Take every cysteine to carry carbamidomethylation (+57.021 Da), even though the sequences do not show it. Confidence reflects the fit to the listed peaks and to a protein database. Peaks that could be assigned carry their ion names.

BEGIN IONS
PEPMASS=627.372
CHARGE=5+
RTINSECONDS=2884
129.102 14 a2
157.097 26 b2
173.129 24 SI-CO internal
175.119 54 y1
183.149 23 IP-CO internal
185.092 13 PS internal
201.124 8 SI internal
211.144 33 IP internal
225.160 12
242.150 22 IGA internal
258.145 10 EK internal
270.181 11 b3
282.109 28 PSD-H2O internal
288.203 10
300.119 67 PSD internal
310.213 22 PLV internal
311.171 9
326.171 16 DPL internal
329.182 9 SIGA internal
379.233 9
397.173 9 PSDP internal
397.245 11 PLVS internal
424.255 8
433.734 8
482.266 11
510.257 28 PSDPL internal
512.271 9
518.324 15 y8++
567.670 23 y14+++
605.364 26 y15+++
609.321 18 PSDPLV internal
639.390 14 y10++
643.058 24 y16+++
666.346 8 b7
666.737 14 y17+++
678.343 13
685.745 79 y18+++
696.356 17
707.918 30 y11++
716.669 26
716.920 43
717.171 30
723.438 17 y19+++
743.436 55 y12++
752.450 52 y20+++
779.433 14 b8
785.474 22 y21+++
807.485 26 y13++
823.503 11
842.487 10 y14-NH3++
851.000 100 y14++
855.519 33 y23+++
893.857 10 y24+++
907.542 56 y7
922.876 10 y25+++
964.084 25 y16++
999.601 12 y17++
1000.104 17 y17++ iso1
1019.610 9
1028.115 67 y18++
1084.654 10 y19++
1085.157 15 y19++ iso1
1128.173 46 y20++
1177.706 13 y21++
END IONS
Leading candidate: VGIPSDPLVSIGALISKAHLEKVRSYVKR
Assignment confidence: very high
Modifications: none; Molecular formula: C142H242N40O39; Monoisotopic mass: 3131.8183 Da; Intensity explained: 85%; Backbone bonds with an ion: 21 of 28; From protein: 2-aminomuconic semialdehyde dehydrogenase (ALDH8A1, Q9H2A2); Protein positions: 316-344; Stretches of unproven order: V1-G2, L20-E21, V23-K28

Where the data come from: Species sampled: Homo sapiens. The protein sample was treated with trypsin for digestion. Fragmentation method: HCD.